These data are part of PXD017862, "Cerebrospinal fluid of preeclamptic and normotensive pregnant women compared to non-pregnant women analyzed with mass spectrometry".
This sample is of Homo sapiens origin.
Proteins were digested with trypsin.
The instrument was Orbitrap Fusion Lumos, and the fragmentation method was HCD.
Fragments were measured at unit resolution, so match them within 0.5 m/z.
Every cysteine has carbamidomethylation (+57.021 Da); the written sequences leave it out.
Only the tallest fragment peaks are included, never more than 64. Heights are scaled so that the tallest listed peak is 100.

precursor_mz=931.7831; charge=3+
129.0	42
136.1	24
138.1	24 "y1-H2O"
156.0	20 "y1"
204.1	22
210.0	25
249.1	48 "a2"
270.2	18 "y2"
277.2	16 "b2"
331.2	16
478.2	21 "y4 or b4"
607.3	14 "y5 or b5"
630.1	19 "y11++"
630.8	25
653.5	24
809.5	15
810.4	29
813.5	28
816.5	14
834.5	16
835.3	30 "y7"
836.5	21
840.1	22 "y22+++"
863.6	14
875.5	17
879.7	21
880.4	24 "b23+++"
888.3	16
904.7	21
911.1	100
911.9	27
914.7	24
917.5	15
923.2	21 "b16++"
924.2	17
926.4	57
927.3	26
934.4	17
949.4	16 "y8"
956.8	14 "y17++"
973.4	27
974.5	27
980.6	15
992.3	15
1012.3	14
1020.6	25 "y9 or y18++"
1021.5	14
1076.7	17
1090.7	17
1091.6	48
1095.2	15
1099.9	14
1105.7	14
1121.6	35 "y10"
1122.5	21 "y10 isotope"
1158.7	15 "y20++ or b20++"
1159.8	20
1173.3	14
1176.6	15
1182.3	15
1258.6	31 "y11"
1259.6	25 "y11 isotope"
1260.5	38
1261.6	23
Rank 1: YISNEFKVEVNVIHTANPMEHANH
Confidence: 0.99
Modifications: none
Calculated mass: 2792.3340 Da
Precursor error: -2.4 ppm
Bond coverage: 8 of 23
Protein match: Calsyntenin-1 (CLSTN1, O94985)
Specificity: one end was not made by the enzyme
Residues the ladder does not order: Y1-I2, S3-K7, V8-I13, T15-A16, P18-A22